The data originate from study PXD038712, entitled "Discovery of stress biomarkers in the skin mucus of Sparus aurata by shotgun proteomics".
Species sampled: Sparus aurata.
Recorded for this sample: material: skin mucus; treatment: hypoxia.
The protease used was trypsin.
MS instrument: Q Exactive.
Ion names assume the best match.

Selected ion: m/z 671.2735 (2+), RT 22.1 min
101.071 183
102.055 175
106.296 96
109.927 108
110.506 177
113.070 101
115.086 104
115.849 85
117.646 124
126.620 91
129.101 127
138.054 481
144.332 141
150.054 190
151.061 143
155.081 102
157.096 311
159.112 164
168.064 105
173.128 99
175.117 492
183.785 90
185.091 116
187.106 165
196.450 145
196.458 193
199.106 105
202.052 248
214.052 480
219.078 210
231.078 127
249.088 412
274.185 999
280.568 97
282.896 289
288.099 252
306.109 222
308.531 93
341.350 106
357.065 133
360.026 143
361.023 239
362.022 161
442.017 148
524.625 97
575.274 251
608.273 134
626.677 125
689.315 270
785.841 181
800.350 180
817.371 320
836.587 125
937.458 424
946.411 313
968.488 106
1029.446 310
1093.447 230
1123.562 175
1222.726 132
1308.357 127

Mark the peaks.
y_1 (175.117); y_2 (274.185); y_5 (575.274); y_6 (689.315); y_7 (817.371); y_8 (946.411); y_9 (1093.447); b_2 (249.088); y_7-NH3 (800.350); y_9-CH4SO (1029.446); b_2-CH4SO (185.091); b_2-H2O (231.078); Q immonium (101.071); E immonium (102.055)

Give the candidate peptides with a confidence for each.
TM[+15.9949]M[+15.9949]EQNGEDVR
How sure: 99%

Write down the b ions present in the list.
b2.

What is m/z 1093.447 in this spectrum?
For m/z 1093.447, the assignment is y_9: the last 9 residues (MEQNGEDVR), charge 1+.

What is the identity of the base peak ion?
m/z 274.185 is labelled y_2, which refers to the last 2 residues (VR), charge 1+.

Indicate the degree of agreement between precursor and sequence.
Using the theoretical m/z of 671.2741, one obtains an error of -0.9 ppm.